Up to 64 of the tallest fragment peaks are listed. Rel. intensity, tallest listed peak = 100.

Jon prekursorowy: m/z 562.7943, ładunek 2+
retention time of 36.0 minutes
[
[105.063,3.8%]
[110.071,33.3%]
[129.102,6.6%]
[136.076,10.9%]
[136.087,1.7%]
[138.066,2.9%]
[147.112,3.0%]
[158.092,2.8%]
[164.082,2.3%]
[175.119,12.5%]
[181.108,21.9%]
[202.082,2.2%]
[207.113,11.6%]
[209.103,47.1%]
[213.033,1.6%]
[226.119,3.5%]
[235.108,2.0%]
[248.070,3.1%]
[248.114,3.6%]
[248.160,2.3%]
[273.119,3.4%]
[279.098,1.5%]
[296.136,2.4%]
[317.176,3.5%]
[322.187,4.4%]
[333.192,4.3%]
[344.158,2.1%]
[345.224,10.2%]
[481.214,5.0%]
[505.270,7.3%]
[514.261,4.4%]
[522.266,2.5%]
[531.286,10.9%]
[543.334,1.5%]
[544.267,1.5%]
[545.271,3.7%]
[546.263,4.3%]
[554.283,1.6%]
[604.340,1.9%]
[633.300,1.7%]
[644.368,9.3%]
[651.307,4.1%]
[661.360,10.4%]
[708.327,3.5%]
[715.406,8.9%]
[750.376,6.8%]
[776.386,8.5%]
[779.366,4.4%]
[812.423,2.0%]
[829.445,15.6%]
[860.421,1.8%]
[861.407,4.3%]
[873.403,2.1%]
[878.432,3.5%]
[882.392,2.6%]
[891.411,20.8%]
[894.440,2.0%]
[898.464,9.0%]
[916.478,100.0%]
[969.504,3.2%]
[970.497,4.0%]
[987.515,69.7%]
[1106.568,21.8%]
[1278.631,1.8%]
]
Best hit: HASNAIGEGLR (prob. 99%)
Modifications: none | Calculated mass: 1123.5734 Da | Precursor mass error: +0.6 ppm | Share of listed intensity explained: 66% | Residues the ladder does not order: G7-E8, G9-L10
What each peak is: 110.071 [immonium H], 158.092 [y(1)-NH3], 175.119 [y(1)], 181.108 [a(2)], 202.082 [internal SN], 209.103 [b(2)], 273.119 [internal ASN], 296.136 [b(3)], 344.158 [internal ASNA], 345.224 [y(3)], 481.214 [b(5)], 514.261 [y(5)-NH3], 531.286 [y(5)], 554.283 [p-NH3++], 633.300 [b(7)-H2O], 644.368 [y(6)], 715.406 [y(7)], 812.423 [y(8)-NH3], 829.445 [y(8)], 898.464 [y(9)-H2O], 916.478 [y(9)], 969.504 [y(10)-H2O], 970.497 [y(10)-NH3], 987.515 [y(10)]

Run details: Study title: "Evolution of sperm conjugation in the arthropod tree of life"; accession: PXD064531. The study traces how sperm conjugation evolved across arthropods and uses comparative proteomics of spermatostyles (sperm conjugate structures) from true bugs to test for molecular convergence with beetles. Spermatostyles pooled from several males were prepared in two replicate samples per species, each split into four gel slices. Recorded for this sample: organism: Cuerna striata; material: spermatostyles (pooled from several males); extract: SDS-PAGE gel slice, in-gel tryptic digest; fraction: gel slice 4. Peptides were generated by digestion with trypsin. Tandem mass spectra were obtained on Orbitrap Fusion Lumos.